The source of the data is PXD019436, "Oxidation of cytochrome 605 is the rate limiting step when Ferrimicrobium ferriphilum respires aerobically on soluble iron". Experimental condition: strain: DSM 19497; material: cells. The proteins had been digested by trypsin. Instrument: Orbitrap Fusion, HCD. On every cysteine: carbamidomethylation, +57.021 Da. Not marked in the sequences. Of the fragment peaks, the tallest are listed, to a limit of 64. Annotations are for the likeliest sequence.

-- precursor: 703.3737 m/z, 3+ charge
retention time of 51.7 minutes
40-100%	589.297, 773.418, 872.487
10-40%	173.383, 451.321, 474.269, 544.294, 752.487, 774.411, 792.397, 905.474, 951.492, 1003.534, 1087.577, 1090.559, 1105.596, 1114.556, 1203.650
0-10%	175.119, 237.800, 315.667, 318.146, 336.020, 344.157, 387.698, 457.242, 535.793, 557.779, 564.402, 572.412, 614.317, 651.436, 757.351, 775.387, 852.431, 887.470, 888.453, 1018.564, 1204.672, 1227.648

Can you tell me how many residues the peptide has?
The peptide has 19 residues.

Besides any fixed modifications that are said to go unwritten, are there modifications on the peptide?
No, none.

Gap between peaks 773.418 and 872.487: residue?
Gap of 99.069 observed, consistent with residue mass 99.068 for valine (V).

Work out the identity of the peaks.
175.119,y1
474.269,y4
589.297,y5
773.418,y7
872.487,y8
1003.534,y9
1090.559,y10
1203.650,y11
344.157,b3
457.242,b4
792.397,b7
905.474,b8
1018.564,b9
1105.596,b10
774.411,y14-NH3^2+
887.470,b8-H2O
888.453,b8-NH3
1087.577,b10-H2O

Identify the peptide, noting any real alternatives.
* NTQISTFLLSMVALDAVER - 99%

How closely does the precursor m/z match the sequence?
The calculated m/z comes out at 703.3734, for an error of +0.4 ppm.

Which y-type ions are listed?
y1, y4, y5, y7, y8, y9, y10 and y11.